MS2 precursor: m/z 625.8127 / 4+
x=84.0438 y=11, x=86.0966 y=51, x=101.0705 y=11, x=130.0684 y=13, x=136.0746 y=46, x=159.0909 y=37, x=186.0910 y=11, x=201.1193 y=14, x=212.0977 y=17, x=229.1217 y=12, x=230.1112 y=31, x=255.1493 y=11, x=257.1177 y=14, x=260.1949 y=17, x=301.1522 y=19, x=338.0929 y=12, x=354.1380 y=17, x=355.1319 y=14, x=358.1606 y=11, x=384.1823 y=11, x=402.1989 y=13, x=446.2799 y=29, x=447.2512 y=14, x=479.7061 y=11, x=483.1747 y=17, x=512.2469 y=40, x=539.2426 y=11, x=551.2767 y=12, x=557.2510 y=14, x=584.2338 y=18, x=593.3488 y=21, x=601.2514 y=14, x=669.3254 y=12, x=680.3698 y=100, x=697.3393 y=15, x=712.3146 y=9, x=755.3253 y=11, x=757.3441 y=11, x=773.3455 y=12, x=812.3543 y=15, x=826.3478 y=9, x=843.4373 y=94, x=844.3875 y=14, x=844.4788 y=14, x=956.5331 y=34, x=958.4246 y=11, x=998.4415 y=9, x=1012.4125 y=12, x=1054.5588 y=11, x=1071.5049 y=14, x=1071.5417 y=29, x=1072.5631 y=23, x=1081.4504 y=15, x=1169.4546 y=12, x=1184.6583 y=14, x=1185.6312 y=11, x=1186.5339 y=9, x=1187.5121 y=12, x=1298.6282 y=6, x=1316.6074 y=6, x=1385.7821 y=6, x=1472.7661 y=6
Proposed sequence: ATGATQQDANASSLLDIYSFWLK
Probability correct: 99%
Also possible: -
Chemical formula: C112H170N28O37
Calculated monoisotopic mass: 2499.2282 Da
Cleavages seen: 14 of 22
Residues the ladder does not order: A1-G3, Q6-D8, A11-L14, L22-K23
Peak assignments: 84.0438: imm. Q-NH3, 86.0966: imm. L/I, 101.0705: imm. Q, 136.0746: imm. Y, 159.0909: imm. W, 230.1112: b3, 260.1949: y2, 301.1522: b4, 384.1823: b5-H2O, 402.1989: b5, 446.2799: y3, 512.2469: b6-H2O, 593.3488: y4, 680.3698: y5, 755.3253: b8-H2O, 773.3455: b8, 843.4373: y6, 844.3875: b9, 956.5331: y7, 958.4246: b10, 1071.5417: y8, 1184.6583: y9, 1316.6074: b14

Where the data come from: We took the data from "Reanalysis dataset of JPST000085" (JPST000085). The biological source of the sample is Homo sapiens. Sample details: strain: 585A1 induced pluripotent stem cell line; material: cells. The proteins had been digested by trypsin. Acquisition was done on TripleTOF 5600.